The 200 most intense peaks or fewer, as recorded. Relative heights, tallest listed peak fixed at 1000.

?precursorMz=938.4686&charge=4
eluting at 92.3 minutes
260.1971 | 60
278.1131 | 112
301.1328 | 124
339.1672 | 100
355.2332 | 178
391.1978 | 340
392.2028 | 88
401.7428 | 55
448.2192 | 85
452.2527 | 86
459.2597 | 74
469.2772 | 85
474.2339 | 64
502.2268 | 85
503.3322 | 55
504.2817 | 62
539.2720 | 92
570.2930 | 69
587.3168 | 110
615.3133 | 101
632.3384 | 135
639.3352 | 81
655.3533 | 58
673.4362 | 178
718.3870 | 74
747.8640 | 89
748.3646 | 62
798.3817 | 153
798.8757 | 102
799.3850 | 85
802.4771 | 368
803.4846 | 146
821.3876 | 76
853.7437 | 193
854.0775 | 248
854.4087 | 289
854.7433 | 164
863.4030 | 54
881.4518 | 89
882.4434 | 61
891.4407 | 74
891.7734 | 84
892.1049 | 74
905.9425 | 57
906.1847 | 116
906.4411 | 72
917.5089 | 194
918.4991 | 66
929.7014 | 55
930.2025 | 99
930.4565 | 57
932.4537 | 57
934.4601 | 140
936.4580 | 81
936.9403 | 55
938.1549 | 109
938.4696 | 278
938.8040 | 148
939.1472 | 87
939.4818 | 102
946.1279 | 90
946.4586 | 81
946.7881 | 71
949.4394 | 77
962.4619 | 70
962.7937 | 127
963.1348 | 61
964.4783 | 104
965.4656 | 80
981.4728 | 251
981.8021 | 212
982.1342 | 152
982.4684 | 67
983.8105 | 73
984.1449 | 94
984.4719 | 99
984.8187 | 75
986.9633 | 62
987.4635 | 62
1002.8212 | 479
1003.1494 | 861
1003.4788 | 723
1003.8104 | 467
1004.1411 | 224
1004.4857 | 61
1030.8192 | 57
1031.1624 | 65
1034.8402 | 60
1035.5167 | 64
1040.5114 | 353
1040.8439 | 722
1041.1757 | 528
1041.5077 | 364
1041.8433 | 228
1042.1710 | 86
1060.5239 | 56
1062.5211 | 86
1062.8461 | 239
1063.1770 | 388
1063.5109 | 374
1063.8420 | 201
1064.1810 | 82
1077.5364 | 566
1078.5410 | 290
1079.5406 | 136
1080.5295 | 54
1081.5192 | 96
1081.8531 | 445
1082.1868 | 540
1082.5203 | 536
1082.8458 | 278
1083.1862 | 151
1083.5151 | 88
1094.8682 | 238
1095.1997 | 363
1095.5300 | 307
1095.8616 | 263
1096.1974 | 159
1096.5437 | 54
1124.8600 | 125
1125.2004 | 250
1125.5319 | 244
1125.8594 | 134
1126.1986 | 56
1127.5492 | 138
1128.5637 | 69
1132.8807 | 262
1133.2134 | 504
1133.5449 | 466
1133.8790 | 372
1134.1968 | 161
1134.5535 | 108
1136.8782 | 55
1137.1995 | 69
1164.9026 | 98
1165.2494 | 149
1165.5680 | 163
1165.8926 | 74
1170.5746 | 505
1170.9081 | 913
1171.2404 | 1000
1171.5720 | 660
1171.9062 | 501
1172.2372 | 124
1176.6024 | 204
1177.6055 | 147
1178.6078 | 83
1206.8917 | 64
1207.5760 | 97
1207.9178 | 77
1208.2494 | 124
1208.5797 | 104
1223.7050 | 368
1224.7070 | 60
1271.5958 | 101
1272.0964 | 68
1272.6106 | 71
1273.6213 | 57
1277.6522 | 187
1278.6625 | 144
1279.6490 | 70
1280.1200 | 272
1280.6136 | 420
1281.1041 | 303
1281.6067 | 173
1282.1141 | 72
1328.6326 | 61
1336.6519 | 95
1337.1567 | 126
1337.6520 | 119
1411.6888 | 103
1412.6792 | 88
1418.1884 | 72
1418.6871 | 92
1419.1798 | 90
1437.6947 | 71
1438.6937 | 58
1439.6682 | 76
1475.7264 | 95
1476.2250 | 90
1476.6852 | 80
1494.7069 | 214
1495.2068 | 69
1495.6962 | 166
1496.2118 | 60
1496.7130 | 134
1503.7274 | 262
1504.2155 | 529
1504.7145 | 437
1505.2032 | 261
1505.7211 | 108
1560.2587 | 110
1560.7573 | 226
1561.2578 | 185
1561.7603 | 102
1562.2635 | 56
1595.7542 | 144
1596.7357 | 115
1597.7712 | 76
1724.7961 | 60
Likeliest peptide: LQLNYLGNYIPRFWTFETGC(+57.02)TVC(+57.02)DEGLRSLK
Match confidence: very high
Modified residues: carbamidomethylation on C20 and carbamidomethylation on C23
Molecular formula: C169H256N44O49S2
Precursor error: +3.2 ppm
Matched intensity: 59%
Backbone bonds with an ion: 23 of 30
Protein: Procollagen-lysine,2-oxoglutarate 5-dioxygenase 1 (PLOD1, Q02809)
Location: 248-278
Protein's organism: Homo sapiens
Residues the ladder does not order: L1-Q2, R12-W14, T15-F16, G26-L27, R28-S29, L30-K31
What each peak is:
ion	m/z
y2+	260.1971
y4+	503.3322
y6+	673.4362
y7+	802.4771
y7++	401.7428
y8+	917.5089
y8++	459.2597
y9+	1077.5364
y9++	539.2720
y10+	1176.6024
y11+	1277.6522
y11++	639.3352
y12+	1437.6947
y13+	1494.7069
y13++	747.8640
y14+	1595.7542
y14++	798.3817
y15+	1724.7961
y17++	986.9633
y20+++	821.3876
y21++	1280.1200
y21+++	853.7437
y22++	1336.6519
y22+++	891.4407
y23++	1418.1884
y24+++	983.8105
y25++	1503.7274
y25+++	1002.8212
y26++	1560.2587
y26+++	1040.5114
y27+++	1094.8682
y28+++	1132.8807
y29+++	1170.5746
b3+	355.2332
b4+	469.2772
b5+	632.3384
y9-NH3+	1060.5239
y13-H2O+	1476.6852
y21-NH3++	1271.5958
b4-NH3+	452.2527
b5-NH3+	615.3133
b9-NH3+	1062.5211
b14-NH3++	881.4518
precursor++++	938.4696
int NY	278.1131
int LNY	391.1978
int NYLG	448.2192
int LNYL	504.2817
int LNY iso1	392.2028
y13++ iso1	748.3646
y7+ iso1	803.4846
y21+++ iso1	854.0775
y21+++ iso2	854.4087
y21+++ iso3	854.7433
y22+++ iso1	891.7734
y22+++ iso2	892.1049
y24+++ iso1	984.1449
y24+++ iso2	984.4719
y17++ iso1	987.4635
y25+++ iso1	1003.1494
y25+++ iso2	1003.4788
y25+++ iso3	1003.8104
y26+++ iso1	1040.8439
y26+++ iso2	1041.1757
y26+++ iso3	1041.5077
y9+ iso1	1078.5410
y9+ iso2	1079.5406
y27+++ iso1	1095.1997
y27+++ iso2	1095.5300
y27+++ iso3	1095.8616
y28+++ iso1	1133.2134
y28+++ iso2	1133.5449
y28+++ iso3	1133.8790
y29+++ iso1	1170.9081
y29+++ iso2	1171.2404
y29+++ iso3	1171.5720
y10+ iso1	1177.6055
y10+ iso2	1178.6078
y21-NH3++ iso1	1272.0964
y11+ iso1	1278.6625
y21++ iso1	1280.6136
y21++ iso2	1281.1041
y21++ iso3	1281.6067
y22++ iso1	1337.1567
y22++ iso2	1337.6520
y23++ iso1	1418.6871
y23++ iso2	1419.1798
y12+ iso1	1438.6937
y26++ iso1	1560.7573
y26++ iso2	1561.2578
y26++ iso3	1561.7603

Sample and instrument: Sample source (organism): Homo sapiens. Sample conditions: strain: U2OS; treatment: hydroxyurea; time: 24 h; extract: His10-SUMO-2 conjugate purification (denaturing). Proteins were digested with trypsin. Peptide fragmentation: HCD.